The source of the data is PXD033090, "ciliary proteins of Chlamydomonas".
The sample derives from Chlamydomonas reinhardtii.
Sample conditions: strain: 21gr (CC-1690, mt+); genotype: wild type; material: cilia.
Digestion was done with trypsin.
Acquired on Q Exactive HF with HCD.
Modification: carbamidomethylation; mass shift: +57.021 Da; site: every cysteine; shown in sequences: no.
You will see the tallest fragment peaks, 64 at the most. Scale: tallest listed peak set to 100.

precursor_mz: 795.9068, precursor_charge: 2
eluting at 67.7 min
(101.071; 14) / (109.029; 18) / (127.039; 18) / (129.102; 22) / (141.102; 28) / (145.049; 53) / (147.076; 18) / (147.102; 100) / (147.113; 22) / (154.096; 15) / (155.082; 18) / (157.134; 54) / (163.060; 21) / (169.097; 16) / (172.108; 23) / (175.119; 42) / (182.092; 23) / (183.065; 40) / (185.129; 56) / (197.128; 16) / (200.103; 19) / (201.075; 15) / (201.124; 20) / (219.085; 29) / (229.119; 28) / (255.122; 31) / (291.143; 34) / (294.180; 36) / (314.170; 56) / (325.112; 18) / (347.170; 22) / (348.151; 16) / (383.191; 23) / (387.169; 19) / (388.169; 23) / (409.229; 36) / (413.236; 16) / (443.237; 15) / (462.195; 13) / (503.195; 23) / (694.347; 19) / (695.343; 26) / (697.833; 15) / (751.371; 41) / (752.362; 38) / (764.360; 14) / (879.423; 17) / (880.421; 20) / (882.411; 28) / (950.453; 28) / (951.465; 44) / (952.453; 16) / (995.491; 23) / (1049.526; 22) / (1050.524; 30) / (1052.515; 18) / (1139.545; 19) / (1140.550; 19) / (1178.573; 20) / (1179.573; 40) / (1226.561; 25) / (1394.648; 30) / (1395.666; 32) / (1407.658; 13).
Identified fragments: 175.119 y1, 409.229 y3, 694.347 y6, 751.371 y7, 879.423 y8, 950.453 y9, 1049.526 y10, 1178.573 y11, 185.129 b2, 314.170 b3, 413.236 b4, 695.343 y13-NH3 2+, 157.134 a2, 101.071 immonium Q
Matches:
1. AIEVEVAQGPGMPHR (99%)
Chemical formula: C68H111N21O21S | Matched intensity: 26% | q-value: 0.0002 | Organism: Chlamydomonas reinhardtii | Order taken from the database: A1-I2, P10-M12, P13-H14